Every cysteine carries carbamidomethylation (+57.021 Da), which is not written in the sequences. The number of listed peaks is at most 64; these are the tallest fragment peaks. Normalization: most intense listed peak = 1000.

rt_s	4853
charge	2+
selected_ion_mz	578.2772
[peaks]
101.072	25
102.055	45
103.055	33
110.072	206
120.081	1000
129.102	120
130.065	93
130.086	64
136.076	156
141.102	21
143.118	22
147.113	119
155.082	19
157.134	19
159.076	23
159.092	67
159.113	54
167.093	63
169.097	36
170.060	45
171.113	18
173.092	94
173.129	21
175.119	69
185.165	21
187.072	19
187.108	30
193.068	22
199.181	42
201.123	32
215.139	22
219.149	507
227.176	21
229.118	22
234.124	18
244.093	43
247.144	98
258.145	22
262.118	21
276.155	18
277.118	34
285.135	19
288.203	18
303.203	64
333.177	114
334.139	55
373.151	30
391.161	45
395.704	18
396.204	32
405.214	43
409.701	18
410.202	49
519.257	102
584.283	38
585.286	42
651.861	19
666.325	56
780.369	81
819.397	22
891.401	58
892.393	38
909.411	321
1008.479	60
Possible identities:
  FVENFWGEK (very high)
Molecular formula: C56H74N12O15; Monoisotopic mass: 1154.5397 Da; Intensity explained: 65%; Organism: Homo sapiens
Peaks accounted for:
* 102.055 = imm(E)
* 120.081 = imm(F)
* 129.102 = y1-18
* 130.086 = y1-17
* 147.113 = y1
* 159.076 = internal GE-28
* 159.092 = imm(W)
* 187.072 = internal GE
* 201.123 = internal VE-28
* 219.149 = a2
* 229.118 = internal VE
* 234.124 = internal NF-28
* 244.093 = internal EN
* 247.144 = b2
* 258.145 = y2-18
* 262.118 = internal NF
* 276.155 = y2
* 333.177 = y3
* 373.151 = internal WGE
* 391.161 = internal ENF
* 519.257 = y4
* 666.325 = y5
* 780.369 = y6
* 891.401 = y7-18
* 909.411 = y7
* 1008.479 = y8

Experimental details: Sample species: Homo sapiens. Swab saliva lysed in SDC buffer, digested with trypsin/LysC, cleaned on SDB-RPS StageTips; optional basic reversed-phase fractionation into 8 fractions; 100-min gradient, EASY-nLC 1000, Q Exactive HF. Recorded for this sample: material: saliva; clinical group: healthy; fraction: 8. Fragment ions were generated by HCD.